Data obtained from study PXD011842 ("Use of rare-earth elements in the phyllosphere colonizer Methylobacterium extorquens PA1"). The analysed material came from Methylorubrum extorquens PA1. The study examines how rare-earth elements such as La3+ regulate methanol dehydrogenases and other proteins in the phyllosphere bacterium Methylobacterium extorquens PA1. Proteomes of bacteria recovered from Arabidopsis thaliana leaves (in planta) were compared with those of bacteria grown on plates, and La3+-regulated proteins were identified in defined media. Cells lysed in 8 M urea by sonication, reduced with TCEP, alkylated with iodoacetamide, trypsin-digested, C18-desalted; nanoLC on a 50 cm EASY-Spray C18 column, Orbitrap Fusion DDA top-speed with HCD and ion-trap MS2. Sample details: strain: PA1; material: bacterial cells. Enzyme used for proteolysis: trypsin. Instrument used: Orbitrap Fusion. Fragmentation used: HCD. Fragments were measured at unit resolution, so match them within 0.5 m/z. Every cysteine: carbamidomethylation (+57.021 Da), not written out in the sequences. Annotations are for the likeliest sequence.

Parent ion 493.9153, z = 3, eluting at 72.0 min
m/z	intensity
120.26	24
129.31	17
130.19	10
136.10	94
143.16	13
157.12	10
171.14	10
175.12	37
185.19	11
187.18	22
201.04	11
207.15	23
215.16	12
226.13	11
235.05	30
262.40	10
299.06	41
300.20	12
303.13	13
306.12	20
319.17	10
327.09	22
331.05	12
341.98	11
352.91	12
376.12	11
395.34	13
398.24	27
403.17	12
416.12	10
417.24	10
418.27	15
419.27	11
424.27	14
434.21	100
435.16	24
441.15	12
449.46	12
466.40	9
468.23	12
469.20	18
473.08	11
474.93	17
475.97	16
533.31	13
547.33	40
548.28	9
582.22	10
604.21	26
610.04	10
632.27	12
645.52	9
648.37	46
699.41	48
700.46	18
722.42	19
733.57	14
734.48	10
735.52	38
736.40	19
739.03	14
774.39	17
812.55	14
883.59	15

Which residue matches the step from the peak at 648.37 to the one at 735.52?
Spacing 87.15 -> serine (S), residue mass 87.03.

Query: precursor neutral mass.
The neutral mass is 1478.724 Da, from (m/z − 1.00728) × 3.

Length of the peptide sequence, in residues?
The peptide has 12 residues.

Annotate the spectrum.
175.12: y1 +R
303.13: y2 +Q
434.21: y3 +M
547.33: y4 +I
648.37: y5 +T
735.52: y6 +S
327.09: b2 +YY
398.24: b3 +A
632.27: b5 +YA
157.12: y1-H2O
299.06: a2
136.10: Imm-Y
435.16: y3+i
548.28: y4+i
736.40: y6+i

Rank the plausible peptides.
YYAYALSTIMQR
Confidence in the match: almost certain, 99%
Also possible: none in contention